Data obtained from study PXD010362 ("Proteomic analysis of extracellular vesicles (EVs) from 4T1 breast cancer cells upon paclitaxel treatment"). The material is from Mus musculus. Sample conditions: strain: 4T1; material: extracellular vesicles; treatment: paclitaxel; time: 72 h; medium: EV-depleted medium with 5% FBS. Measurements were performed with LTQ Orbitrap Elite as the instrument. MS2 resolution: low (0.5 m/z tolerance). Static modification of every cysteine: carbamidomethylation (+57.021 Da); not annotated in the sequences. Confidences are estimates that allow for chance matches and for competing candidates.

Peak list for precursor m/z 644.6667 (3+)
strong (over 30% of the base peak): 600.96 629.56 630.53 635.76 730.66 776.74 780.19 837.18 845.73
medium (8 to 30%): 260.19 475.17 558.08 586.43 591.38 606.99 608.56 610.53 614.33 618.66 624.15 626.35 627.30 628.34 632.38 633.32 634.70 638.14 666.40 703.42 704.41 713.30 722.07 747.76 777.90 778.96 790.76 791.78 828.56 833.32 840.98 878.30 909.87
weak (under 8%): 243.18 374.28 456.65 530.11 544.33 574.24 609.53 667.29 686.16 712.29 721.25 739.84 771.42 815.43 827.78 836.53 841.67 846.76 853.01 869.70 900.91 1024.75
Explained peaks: no assignments
Candidates: no peptide assigned